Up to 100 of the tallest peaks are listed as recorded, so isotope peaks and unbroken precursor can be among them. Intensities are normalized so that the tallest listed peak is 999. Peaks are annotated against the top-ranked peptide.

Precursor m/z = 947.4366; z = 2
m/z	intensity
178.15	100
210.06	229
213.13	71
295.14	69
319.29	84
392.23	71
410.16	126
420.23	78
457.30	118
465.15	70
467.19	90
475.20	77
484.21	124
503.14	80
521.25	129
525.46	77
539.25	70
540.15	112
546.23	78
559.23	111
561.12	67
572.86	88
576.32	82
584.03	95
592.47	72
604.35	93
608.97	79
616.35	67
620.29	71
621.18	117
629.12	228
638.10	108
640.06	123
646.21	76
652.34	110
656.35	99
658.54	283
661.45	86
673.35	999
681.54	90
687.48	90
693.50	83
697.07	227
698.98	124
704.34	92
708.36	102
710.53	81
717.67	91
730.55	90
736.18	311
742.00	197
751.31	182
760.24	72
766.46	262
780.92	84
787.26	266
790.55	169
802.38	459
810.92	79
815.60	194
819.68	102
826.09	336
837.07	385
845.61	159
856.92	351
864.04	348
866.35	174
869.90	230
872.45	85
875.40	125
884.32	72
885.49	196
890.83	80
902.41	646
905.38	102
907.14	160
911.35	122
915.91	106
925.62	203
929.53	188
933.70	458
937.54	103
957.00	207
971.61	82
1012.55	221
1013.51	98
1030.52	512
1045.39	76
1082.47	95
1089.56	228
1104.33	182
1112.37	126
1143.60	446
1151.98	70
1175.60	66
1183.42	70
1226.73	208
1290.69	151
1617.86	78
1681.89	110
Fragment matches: 319.29 y3; 576.32 y5; 673.35 y6; 902.41 y9; 1030.52 y10; 1143.60 y11; 1290.69 y12; 213.13 b2; 457.30 b4; 604.35 b5; 751.31 b6; 559.23 y5-NH3; 656.35 y6-NH3; 884.32 y9-H2O; 1089.56 b10-NH3
Possible peptides:
  VIEDFM[+15.9949]IQGGDPQESGR | high, 99%
Modifications: oxidation on M6 | Molecular formula: C79H124N22O30S | Calculated monoisotopic mass: 1892.8574 Da | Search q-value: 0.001 | Residues whose order the peaks leave open: V1-I2, E3-D4, G9-D11, Q13-E14, S15-R17

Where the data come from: The sample: run type: fraction series; organism: Candidatus Nanohaloarchaeum antarcticus with Halorubrum lacusprofundi (enrichment co-culture); material: cells (whole cell protein extract); extract: SDS-PAGE gel slice, in-gel trypsin digest; fraction: gel slice above 315 kDa. Proteins were proteolysed with trypsin. Mass spectrometer used: Orbitrap Fusion Lumos. Fragments were measured at unit resolution, so match them within 0.5 m/z.